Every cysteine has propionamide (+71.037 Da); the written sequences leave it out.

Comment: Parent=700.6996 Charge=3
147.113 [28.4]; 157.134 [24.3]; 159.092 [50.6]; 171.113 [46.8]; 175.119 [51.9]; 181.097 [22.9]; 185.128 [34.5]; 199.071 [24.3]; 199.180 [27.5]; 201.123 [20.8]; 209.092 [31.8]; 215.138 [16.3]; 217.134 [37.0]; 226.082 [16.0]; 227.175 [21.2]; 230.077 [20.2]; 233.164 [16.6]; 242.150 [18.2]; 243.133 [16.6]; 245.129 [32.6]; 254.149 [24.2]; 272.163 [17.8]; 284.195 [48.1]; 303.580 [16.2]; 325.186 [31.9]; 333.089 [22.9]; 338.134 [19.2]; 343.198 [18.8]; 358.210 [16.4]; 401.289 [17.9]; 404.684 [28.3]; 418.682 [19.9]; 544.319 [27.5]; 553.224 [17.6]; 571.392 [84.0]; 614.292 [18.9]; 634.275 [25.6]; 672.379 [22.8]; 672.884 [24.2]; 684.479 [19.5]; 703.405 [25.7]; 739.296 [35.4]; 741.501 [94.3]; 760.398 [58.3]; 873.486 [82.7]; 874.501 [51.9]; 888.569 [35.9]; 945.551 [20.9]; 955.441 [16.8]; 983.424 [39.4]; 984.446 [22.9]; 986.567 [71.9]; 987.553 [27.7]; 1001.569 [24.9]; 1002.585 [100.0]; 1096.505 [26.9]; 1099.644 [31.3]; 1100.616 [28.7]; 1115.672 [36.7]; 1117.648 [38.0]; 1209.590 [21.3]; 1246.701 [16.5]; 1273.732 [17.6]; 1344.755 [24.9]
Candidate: QPESEWPFLIITDHFLK (0.99)
Chemical formula: C101H146N22O27
Calculated mass: 2099.0728 Da
Error: +2.0 ppm
Matched intensity: 31%
Order not fixed by the main ion series: Q1-W6, T12-D13, H14-L16
Peak assignments: y1 at 147.113, y4 at 544.319, y6 at 760.398, y7 at 873.486, y8 at 986.567, y9 at 1099.644, y10 at 1246.701, y11^2+ at 672.379, b2-NH3 at 209.092, b3-NH3 at 338.134, b5-H2O at 553.224, b6-H2O at 739.296, b8-H2O at 983.424, b9-H2O at 1096.505, b10-H2O at 1209.590, internal PFL at 358.210, immonium W at 159.092, y11^2+ iso1 at 672.884
Likely co-fragmented peptide: GLTAVSNNAGVDNFGLGLLLR (3+, m/z 701.05): b2 at 171.113, y1 at 175.119, b4 at 343.198, y3 at 401.289, y5 at 571.392, y6 at 684.479, y7 at 741.501, y8 at 888.569, y13 at 1344.755

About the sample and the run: Organism of origin: Bos taurus. The study asks why Holstein dairy cows with high milk urea concentrations have lower renal clearance of urea, uric acid and creatinine. It compares renal clearance and the kidney cortex and medulla proteome of 9 high-milk-urea cows with 9 low-milk-urea cows kept on the same diet. Sample details: strain: German Holstein; material: kidney cortex and medulla; medium: total mixed ration, 15% crude protein. Enzymatic digestion was performed using trypsin. Measurements were performed with Q Exactive HF as the instrument.